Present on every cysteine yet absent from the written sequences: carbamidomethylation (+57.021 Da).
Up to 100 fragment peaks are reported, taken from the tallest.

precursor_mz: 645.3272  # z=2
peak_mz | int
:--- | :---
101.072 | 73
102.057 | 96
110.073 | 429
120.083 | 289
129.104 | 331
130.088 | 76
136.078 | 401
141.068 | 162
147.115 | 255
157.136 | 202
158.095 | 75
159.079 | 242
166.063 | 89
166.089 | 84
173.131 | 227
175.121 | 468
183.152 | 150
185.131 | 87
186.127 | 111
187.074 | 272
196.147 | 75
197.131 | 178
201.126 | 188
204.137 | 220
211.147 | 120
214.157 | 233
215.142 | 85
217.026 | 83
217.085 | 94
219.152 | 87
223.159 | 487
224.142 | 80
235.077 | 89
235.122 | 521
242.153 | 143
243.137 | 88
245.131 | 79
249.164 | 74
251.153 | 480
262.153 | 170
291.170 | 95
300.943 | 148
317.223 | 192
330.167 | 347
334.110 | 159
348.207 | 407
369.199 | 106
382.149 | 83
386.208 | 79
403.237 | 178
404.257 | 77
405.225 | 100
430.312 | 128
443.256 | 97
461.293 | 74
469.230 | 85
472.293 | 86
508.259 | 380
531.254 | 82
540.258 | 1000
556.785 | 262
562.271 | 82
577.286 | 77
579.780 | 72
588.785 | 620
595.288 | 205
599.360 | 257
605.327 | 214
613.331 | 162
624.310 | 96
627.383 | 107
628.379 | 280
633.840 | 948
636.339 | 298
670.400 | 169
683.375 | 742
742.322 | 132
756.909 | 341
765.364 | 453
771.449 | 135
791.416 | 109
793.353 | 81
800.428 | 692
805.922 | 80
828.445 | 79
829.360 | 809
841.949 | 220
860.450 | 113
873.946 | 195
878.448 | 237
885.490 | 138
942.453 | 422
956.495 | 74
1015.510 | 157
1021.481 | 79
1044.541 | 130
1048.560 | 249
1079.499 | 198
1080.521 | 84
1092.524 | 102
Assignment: IPHISTGDM(ox)FR (prob. 0.99)
Modifications: oxidation on M9
Elemental formula: C56H88N16O17S
Theoretical neutral mass: 1288.6234 Da
Matched intensity: 33%
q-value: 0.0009
Residues whose order the peaks leave open: T6-D8, M9-F10
Peak annotations: [(110.073, "Imm-H"), (120.083, "Imm-F"), (158.095, "y1-NH3"), (175.121, "y1"), (183.152, "a2"), (211.147, "b2"), (348.207, "b3"), (461.293, "b4"), (469.230, "y3"), (508.259, "y9-CH4SO++"), (531.254, "y9-H2O++"), (540.258, "y9++"), (556.785, "y10-CH4SO++"), (579.780, "y10-H2O++"), (588.785, "y10++"), (613.331, "prec-CH4SO++"), (742.322, "y6"), (765.364, "y7-CH4SO"), (829.360, "y7"), (878.448, "y8-CH4SO"), (942.453, "y8"), (1015.510, "y9-CH4SO"), (1079.499, "y9")]

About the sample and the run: Peptides were generated by digestion with trypsin. Instrument used: Q Exactive HF-X. Fragmentation used: HCD.